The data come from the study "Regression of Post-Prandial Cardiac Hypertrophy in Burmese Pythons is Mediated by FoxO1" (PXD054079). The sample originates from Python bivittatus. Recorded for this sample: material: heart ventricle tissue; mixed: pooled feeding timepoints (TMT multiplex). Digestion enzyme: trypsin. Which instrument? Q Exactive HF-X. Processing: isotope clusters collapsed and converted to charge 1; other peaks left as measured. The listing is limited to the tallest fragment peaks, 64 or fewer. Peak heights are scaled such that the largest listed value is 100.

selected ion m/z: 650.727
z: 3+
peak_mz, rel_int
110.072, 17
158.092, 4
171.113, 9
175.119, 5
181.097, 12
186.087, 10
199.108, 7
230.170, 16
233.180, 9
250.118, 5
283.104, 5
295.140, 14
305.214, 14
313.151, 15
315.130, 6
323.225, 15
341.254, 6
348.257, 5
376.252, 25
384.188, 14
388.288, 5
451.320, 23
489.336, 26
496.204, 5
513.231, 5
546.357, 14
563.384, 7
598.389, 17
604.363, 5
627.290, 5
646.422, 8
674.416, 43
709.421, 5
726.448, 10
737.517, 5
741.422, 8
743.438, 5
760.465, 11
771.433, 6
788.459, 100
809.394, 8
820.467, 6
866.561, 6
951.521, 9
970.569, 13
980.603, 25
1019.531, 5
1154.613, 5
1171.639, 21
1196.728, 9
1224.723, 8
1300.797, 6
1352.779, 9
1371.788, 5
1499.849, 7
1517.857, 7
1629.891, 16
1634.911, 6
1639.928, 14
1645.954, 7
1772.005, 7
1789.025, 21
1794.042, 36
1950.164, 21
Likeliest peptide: (tmtpro)-K(tmtpro)ENPFQFK(tmtpro)
Confidence: 0.99
Molecular formula: C73[13C]21H147N15[15N]6O22 | Calculated mass: 1949.1556 Da | Intensity explained: 23% | Source protein: Radixin isoform X1 (RDX, A0A9F2QYL4) | Organism: Python bivittatus | Measured neutral mass: 1949.159 Da | Residues whose order the peaks leave open: P4-F5
Annotated peaks:
| m/z | ion |
|---|---|
| 305.214 | cleaved tag |
| 451.320 | y1 |
| 598.389 | y2 |
| 709.421 | y3-NH3 |
| 726.448 | y3 |
| 737.517 | b1 |
| 741.422 | b7-H2O 2+ |
| 866.561 | b2 |
| 970.569 | y5 |
| 980.603 | b3 |
| 1196.728 | a5 |
| 1224.723 | b5 |
| 1352.779 | b6 |
| 1499.849 | b7 |
| 1950.164 | precursor |